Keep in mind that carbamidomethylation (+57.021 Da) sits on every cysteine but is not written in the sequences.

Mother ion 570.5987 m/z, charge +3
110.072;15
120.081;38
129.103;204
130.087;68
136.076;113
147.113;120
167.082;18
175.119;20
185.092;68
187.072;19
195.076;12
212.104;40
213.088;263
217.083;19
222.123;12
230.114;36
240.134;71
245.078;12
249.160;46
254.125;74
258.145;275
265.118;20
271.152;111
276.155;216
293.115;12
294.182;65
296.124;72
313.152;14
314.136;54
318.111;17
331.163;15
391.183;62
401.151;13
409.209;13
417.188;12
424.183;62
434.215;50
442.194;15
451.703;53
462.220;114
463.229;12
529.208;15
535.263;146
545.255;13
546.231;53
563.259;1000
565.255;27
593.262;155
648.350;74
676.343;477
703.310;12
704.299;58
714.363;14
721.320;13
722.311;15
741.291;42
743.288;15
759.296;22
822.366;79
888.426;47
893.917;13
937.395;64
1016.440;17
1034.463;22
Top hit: NRYEIPDTQMADEK (near certain)
Elemental formula: C71H112N20O27S
Calculated monoisotopic mass: 1708.7726 Da
Cleavages seen: 12 of 13
Protein: Acid-sensing ion channel 1 (ASIC1, P78348)
Organism: Homo sapiens
Order taken from the database: N1-R2
Ions assigned: 147.113 y1, 276.155 y2, 391.183 y3, 462.220 y4, 593.262 y5, 721.320 y6, 822.366 y7, 937.395 y8, 271.152 b2, 434.215 b3, 563.259 b4, 676.343 b5, 888.426 b7, 129.103 y1-H2O, 130.087 y1-NH3, 258.145 y2-H2O, 703.310 y6-H2O, 704.299 y6-NH3, 1016.440 y9-H2O, 254.125 b2-NH3, 417.188 b3-NH3, 546.231 b4-NH3, 535.263 a4, 648.350 a5, 185.092 PD-CO internal, 187.072 AD internal, 212.104 TQ-H2O internal, 213.088 PD internal, 217.083 DT internal, 230.114 TQ internal, 245.078 DE internal, 265.118 YE-CO internal, 293.115 YE internal, 296.124 PDT-H2O internal, 314.136 PDT internal, 318.111 MAD internal, 442.194 PDTQ internal, 136.076 imm Y

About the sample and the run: Sample species: Homo sapiens. Fragmentation mode: HCD.